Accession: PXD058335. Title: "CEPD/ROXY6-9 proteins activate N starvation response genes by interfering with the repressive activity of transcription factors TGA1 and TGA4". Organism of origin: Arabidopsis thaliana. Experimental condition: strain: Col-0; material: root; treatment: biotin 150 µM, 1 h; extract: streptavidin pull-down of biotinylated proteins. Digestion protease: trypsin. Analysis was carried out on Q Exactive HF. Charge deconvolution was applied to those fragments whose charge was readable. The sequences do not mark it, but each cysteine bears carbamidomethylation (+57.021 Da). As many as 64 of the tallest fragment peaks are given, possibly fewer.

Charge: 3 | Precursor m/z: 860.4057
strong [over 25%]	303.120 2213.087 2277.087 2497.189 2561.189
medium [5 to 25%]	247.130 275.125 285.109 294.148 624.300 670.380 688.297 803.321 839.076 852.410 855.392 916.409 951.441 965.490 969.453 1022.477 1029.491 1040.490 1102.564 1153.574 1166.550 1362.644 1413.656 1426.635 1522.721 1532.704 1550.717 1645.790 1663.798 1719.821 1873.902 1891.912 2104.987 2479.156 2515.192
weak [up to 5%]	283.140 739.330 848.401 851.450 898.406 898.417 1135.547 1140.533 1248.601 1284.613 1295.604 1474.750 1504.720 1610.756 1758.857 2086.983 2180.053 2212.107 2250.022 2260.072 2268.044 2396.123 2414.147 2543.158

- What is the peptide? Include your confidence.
  [+27.9949]-HHPGQIEAAAIMEHILDGSSYM[+15.9949]K
Conf.: 85%
Runners-up: none found

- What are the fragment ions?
  275.125: a2
283.140: int(PGQ)
285.109: b2-H2O
294.148: y2
303.120: b2
624.300: y6-CH4SO
688.297: y6
739.330: y7-CH4SO
803.321: y7
839.076: p-CH4SO+++
852.410: y8-CH4SO
898.417: b8
916.409: y8
951.441: b9-H2O
965.490: y9-CH4SO
969.453: b9
1022.477: b10-H2O
1029.491: y9
1040.490: b10
1153.574: b11
1166.550: y10
1284.613: b12
1295.604: y11
1362.644: y12-CH4SO
1413.656: b13
1426.635: y12
1522.721: a14
1532.704: b14-H2O
1550.717: b14
1610.756: y14
1645.790: b15-H2O
1663.798: b15
1873.902: b17-H2O
1891.912: b17
2104.987: b20-H2O
2180.053: y20
2213.087: y21-CH4SO
2260.072: y21-NH3
2268.044: b21-H2O
2277.087: y21
2396.123: y22-H2O
2414.147: y22

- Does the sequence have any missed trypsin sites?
  Missed sites: 0.

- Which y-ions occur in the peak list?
  y2, y6, y7, y8, y9, y10, y11, y12, y14, y20, y21 and y22.

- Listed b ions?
  b2, b8, b9, b10, b11, b12, b13, b14, b15 and b17.